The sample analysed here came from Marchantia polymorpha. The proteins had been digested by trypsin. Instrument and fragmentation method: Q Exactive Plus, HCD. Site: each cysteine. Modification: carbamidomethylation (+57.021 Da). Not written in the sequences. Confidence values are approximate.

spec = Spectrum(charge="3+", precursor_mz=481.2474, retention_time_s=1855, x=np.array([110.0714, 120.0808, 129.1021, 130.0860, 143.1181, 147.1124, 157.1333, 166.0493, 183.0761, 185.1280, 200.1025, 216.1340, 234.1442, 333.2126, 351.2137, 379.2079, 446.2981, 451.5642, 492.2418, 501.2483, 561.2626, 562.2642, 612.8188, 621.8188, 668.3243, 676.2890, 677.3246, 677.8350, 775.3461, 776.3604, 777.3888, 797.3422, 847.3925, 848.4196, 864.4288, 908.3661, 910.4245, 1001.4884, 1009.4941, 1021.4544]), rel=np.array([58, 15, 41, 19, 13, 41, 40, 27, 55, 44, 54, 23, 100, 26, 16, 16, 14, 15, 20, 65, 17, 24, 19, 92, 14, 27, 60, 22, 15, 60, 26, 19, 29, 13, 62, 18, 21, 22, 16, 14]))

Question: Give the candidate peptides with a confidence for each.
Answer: AQGALHSSDELVSK, probability 99%

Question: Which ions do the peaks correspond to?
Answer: y_1 +K = 147.1124, y_2 +S = 234.1442, y_3 +V = 333.2126, y_4 +L = 446.2981, y_8 = 864.4288, y_9 +H = 1001.4884, y_9^2 = 501.2483, y_12^2 +GAL = 621.8188, b_2 +AQ = 200.1025, y_1-18 = 129.1021, y_1-17 = 130.0860, y_2-18 = 216.1340, y_9-18^2 = 492.2418, y_12-18^2 = 612.8188, b_2-17 = 183.0761, internal-AL-28 = 157.1333, internal-AL = 185.1280, internal-GALH = 379.2079, immonium H = 110.0714

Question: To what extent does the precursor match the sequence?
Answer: A theoretical m/z of 481.2476 puts the error at -0.3 ppm.

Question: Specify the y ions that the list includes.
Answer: y1, y2, y3, y4, y8, y9 and y12.